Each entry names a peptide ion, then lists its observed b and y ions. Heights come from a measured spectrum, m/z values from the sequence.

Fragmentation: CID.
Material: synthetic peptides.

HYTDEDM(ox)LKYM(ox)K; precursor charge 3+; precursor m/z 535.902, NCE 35
229.109 / 3 y3++
259.106 / 2 b4++
293.157 / 4 y4++
294.148 / 4 y2
301.130 / 74 b2
349.699 / 5 y5++
381.140 / 2 b6++
402.177 / 6 b3
423.217 / 83 y6++
454.658 / 13 b7++
457.212 / 26 y3
480.730 / 39 y7++
511.200 / 11 b8++
517.204 / 84 b4
545.251 / 9 y8++
575.248 / 3 b9++
585.307 / 20 y4
602.765 / 5 y9++
646.247 / 39 b5
653.289 / 95 y10++
656.779 / 11 b10++
698.391 / 33 y5
730.297 / 19 b11++
734.820 / 100 y11++
761.274 / 35 b6
845.426 / 6 y6
908.309 / 9 b7
960.453 / 2 y7
1021.393 / 11 b8
1149.488 / 1 b9

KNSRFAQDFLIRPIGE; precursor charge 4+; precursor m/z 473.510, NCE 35
148.060 / 3 y1
205.082 / 7 y2
235.466 / 1 b6+++
243.145 / 1 b2
278.152 / 1 b7+++
286.164 / 1 y5++
316.495 / 1 b8+++
317.177 / 1 b5++
318.166 / 1 y3
330.177 / 1 b3
342.706 / 13 y6++
352.696 / 1 b6++
365.517 / 4 b9+++
399.248 / 10 y7++
403.212 / 12 b10+++
415.219 / 11 y4
416.725 / 4 b7++
440.907 / 7 b11+++
474.238 / 1 b8++
486.278 / 1 b4
492.941 / 47 b12+++
521.288 / 1 y13+++
525.291 / 1 b13+++
547.773 / 68 b9++
550.298 / 1 y14+++
562.986 / 100 b14+++
571.320 / 22 y5
581.993 / 70 b15+++
588.313 / 1 y15+++
594.325 / 1 y10++
604.315 / 37 b10++
629.843 / 1 y11++
633.347 / 1 b5
660.857 / 2 b11++
684.404 / 35 y6
703.377 / 1 y12++
704.384 / 1 b6
781.428 / 1 y13++
797.488 / 5 y7
832.442 / 1 b7
843.976 / 1 b14++
1059.583 / 1 y9

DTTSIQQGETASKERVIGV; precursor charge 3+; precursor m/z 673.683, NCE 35
217.082 / 3 b2
272.184 / 1 y5++
288.192 / 1 y3
318.130 / 1 b3
387.260 / 6 y4
400.753 / 1 y7++
405.162 / 2 b4
444.269 / 1 y8++
479.788 / 2 y9++
518.246 / 4 b5
530.311 / 3 y10++
543.361 / 1 y5
594.833 / 2 y11++
623.344 / 15 y12++
646.304 / 5 b6
672.404 / 1 y6
687.373 / 9 y13++
738.844 / 1 b14++
751.402 / 100 y14++
774.363 / 2 b7
800.499 / 1 y7
807.944 / 39 y15++
816.895 / 1 b15++
831.384 / 1 b8
851.460 / 70 y16++
866.429 / 1 b16++
887.531 / 1 y8
901.984 / 73 y17++
922.971 / 9 b17++
951.482 / 4 b18++
952.508 / 1 y18++
958.568 / 1 y9
960.427 / 1 b9
1059.616 / 1 y10
1061.475 / 1 b10
1132.512 / 1 b11
1219.544 / 1 b12
1245.680 / 1 y12
1347.639 / 1 b13
1476.681 / 1 b14

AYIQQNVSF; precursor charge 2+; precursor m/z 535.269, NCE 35
166.086 / 32 y1
235.108 / 13 b2
253.118 / 65 y2
348.192 / 12 b3
352.187 / 11 y3
466.230 / 34 y4
476.250 / 22 b4
594.288 / 34 y5
604.309 / 39 b5
718.352 / 15 b6
722.347 / 16 y6
817.420 / 100 b7
835.431 / 1 y7
904.452 / 64 b8

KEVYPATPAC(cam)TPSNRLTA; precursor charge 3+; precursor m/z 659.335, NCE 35
191.103 / 1 y2
230.648 / 2 y4++
258.145 / 4 b2
304.187 / 6 y3
309.168 / 4 b5++
331.185 / 4 y6++
344.687 / 2 b6++
357.213 / 8 b3
379.711 / 27 y7++
395.211 / 11 b7++
430.235 / 18 y8++
443.737 / 3 b8++
460.288 / 6 y4
479.256 / 18 b9++
510.251 / 24 y9++
520.277 / 28 b4
559.271 / 23 b10++
574.331 / 14 y5
594.296 / 71 y11++
609.795 / 100 b11++
617.329 / 29 b5
644.819 / 35 y12++
680.338 / 5 y13++
688.366 / 9 b6
701.837 / 4 b13++
728.864 / 34 y14++
758.416 / 84 y7
789.414 / 47 b7
810.396 / 7 y15++
836.909 / 15 b15++
859.463 / 24 y8
886.467 / 9 b8
893.451 / 79 b16++
924.451 / 27 y17++
957.504 / 12 b9
1019.494 / 8 y9
1090.531 / 8 y10
1117.535 / 8 b10
1187.584 / 2 y11
1218.582 / 13 b11

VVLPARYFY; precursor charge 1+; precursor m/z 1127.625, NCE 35
312.228 / 1 b3
329.150 / 1 y2
409.281 / 2 b4
480.318 / 2 b5
492.213 / 2 y3
636.419 / 100 b6
648.314 / 17 y4
719.351 / 5 y5
799.482 / 70 b7
816.404 / 85 y6
929.488 / 34 y7
946.551 / 61 b8
1028.556 / 6 y8

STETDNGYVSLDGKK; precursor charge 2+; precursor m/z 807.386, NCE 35
275.208 / 2 y2
318.130 / 3 b3
332.229 / 29 y3
419.177 / 6 b4
447.256 / 22 y4
455.256 / 2 y8++
534.204 / 16 b5
540.788 / 11 y10++
560.340 / 17 y5
598.301 / 4 y11++
647.372 / 93 y6
648.825 / 68 y12++
705.269 / 8 b7
713.346 / 55 y13++
734.334 / 2 b14++
746.441 / 60 y7
763.870 / 16 y14++
868.332 / 8 b8
909.504 / 26 y8
966.525 / 59 y9
967.400 / 38 b9
1054.432 / 42 b10
1080.568 / 100 y10
1167.516 / 3 b11
1195.595 / 33 y11
1282.543 / 19 b12
1296.643 / 35 y12
1339.565 / 1 b13
1425.686 / 9 y13
1467.660 / 7 b14